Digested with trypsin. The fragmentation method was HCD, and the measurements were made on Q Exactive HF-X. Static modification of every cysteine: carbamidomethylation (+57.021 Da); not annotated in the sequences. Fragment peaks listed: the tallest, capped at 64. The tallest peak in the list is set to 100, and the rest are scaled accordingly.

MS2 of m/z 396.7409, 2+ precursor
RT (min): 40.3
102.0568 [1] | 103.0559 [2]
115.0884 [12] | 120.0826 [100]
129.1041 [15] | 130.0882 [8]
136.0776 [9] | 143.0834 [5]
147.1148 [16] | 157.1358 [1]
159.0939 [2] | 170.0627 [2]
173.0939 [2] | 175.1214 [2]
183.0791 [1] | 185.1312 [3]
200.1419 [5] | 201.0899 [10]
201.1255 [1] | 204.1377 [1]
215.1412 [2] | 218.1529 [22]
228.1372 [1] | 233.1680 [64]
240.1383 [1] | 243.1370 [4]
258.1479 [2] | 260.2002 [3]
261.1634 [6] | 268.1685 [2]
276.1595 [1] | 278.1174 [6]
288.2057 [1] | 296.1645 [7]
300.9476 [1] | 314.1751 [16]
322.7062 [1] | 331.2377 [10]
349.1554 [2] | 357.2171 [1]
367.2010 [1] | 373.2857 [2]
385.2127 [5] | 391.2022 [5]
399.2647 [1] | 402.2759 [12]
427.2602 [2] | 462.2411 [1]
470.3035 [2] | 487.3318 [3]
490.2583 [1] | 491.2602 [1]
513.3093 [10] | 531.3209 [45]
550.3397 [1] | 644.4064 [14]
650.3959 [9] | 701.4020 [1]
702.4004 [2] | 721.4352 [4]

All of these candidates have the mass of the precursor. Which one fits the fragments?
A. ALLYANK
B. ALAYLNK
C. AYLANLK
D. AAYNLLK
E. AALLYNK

Answer: D

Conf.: high
Peak identities:
* 115.09 = a2
* 129.10 = y1-H2O
* 130.09 = y1-NH3
* 136.08 = immonium Y
* 143.08 = b2
* 147.11 = y1
* 260.20 = y2
* 373.29 = y3
* 470.30 = y4-NH3
* 487.33 = y4
* 650.40 = y5
* 721.44 = y6
Probably mixed in: FIEALAK, 2+, precursor 396.24. Ions: y2 218.15, b2 261.16, y3 331.24, y4 402.28, y5 531.32, y6 644.41